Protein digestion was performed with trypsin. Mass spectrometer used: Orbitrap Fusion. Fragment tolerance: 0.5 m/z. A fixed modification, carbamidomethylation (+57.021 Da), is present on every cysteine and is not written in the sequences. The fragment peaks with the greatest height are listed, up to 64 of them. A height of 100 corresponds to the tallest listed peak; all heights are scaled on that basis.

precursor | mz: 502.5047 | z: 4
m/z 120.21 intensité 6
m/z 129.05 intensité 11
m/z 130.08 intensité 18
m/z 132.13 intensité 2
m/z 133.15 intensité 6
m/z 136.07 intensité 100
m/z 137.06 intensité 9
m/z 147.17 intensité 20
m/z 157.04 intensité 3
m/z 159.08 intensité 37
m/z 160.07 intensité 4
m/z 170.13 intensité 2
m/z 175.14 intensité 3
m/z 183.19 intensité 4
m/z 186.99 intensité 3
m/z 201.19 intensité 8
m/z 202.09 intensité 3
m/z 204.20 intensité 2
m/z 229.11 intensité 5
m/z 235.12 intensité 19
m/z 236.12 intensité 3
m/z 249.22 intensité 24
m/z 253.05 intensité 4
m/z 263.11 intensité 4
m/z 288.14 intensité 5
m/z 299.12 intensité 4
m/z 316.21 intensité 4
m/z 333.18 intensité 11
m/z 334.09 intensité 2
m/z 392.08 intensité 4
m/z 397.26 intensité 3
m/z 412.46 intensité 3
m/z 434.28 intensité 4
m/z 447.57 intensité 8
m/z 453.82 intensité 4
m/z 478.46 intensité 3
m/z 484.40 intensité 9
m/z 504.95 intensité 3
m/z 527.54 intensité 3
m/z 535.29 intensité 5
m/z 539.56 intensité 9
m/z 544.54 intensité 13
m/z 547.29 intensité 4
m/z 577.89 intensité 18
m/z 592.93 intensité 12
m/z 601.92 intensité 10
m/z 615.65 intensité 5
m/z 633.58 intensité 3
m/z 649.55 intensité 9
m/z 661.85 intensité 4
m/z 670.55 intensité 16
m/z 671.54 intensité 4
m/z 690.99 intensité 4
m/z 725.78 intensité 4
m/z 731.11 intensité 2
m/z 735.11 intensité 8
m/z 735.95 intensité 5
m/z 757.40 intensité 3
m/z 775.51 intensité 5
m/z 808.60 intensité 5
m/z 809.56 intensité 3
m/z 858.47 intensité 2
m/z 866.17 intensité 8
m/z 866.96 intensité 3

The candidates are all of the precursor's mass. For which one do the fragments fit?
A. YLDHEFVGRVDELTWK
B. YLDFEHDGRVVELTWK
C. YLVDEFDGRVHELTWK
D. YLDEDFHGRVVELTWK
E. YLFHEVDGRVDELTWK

B: YLDFEHDGRVVELTWK.

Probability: 0.99
Annotation: [(147.17, "y1"), (333.18, "y2"), (434.28, "y3"), (547.29, "y4"), (775.51, "y6"), (544.54, "y9^2"), (601.92, "y10^2"), (670.55, "y11^2"), (447.57, "y11^3"), (735.11, "y12^2"), (808.60, "y13^2"), (866.17, "y14^2"), (577.89, "y14^3"), (392.08, "b3"), (129.05, "y1-H2O"), (130.08, "y1-NH3"), (592.93, "y10-H2O^2"), (249.22, "a2"), (539.56, "y13^3 or b4"), (120.21, "immonium F"), (136.07, "immonium Y"), (159.08, "immonium W")]